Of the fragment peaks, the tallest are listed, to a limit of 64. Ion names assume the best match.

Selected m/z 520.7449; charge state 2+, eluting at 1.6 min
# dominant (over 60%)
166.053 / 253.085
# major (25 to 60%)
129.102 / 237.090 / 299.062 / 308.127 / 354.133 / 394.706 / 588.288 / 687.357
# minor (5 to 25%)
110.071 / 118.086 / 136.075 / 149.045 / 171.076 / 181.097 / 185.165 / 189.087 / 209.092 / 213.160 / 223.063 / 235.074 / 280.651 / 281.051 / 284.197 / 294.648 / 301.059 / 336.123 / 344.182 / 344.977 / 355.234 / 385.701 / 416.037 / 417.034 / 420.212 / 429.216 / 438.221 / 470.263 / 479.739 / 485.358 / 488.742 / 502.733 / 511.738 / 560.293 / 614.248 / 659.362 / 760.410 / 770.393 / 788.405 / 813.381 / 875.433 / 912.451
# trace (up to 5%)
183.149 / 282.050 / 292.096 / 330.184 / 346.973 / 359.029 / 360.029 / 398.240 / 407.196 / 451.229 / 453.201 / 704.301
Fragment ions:
y1 166.053
y2 253.085
y3 354.133
y4 453.201
y7 704.301
b2 209.092
b5 451.229
b6 588.288
b6(2+) 294.648
b7 687.357
b7(2+) 344.182
b8 788.405
b8(2+) 394.706
b9 875.433
b9(2+) 438.221
y2-CH4SO 189.087
y2-H2O 235.074
y3-H2O 336.123
b8-H2O 770.393
b8-H2O(2+) 385.701
b9-H2O(2+) 429.216
a2 181.097
a6 560.293
a7 659.362
a8 760.410
precursor-CH4SO(2+) 488.742
precursor-H2O(2+) 511.738
H immonium 110.071
Peptide: [Gln->pyro-Glu]-QPKGGHVTSM[Oxidation]
ID confidence: 99%
Error: -0.4 ppm
Cleavages seen: 7 of 9
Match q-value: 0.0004
Organism: Homo sapiens

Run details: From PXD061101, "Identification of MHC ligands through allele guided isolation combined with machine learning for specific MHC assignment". Sample source (organism): Homo sapiens. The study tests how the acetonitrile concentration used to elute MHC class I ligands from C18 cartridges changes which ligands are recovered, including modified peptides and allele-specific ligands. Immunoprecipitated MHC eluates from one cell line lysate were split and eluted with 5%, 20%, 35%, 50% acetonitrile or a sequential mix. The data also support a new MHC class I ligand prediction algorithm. W6/32 immunoprecipitation of MHC class I from CHAPS lysates, TFA elution, split onto C18 Sep-Pak with 5/20/35/50% ACN or sequential elution, C18 desalting; nanoLC (EASY-nLC 1200, C18-AQ, 44 min) on Orbitrap Exploris 480 / Q Exactive, DDA. Experimental condition: strain: LP-1; material: cell line MHC class I immunopeptides; extract: 20% acetonitrile C18 elution. These are peptides measured without any protease digest. The fragments were produced by HCD.